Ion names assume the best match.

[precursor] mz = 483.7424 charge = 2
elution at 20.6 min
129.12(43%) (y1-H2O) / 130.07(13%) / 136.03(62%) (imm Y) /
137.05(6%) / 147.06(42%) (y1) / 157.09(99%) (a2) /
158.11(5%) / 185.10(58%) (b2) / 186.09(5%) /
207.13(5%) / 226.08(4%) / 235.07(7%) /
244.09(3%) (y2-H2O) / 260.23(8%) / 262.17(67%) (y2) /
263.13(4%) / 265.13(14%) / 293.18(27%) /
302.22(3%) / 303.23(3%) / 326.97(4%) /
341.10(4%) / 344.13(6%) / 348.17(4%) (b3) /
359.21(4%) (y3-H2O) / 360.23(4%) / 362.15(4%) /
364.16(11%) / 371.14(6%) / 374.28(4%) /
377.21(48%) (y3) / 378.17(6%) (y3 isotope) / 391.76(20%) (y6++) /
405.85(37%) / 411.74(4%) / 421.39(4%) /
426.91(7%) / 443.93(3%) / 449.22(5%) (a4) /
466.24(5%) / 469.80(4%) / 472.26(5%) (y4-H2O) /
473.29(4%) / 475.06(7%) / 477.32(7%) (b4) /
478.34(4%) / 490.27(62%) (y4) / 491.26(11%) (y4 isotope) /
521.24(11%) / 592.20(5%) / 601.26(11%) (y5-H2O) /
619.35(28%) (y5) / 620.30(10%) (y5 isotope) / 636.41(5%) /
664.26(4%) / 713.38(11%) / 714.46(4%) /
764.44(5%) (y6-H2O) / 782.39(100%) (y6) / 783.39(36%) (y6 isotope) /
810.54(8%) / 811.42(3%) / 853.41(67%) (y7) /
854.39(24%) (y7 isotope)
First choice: LAYEIDDK
Confidence in the match: very high
PTMs: none; Mass error: -0.3 ppm; Bonds covered: 7 of 7; Neutral mass: 965.470 Da; Order not shown by the fragments: none

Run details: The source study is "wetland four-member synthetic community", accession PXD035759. Sample details: organism: Ruminiclostridium cellulolyticum + Desulfovibrio vulgaris + Methanospirillum hungatei + Methanosaeta concilii; strain: H10 + Hildenborough + JF-1 + GP6; material: cells (quad-culture cell pellet); medium: modified VM medium with 10 g/L cellulose. Protein digestion was performed with trypsin. MS/MS on LTQ Orbitrap Elite, fragmentation by HCD. Fragments were measured at unit resolution, so match them within 0.5 m/z.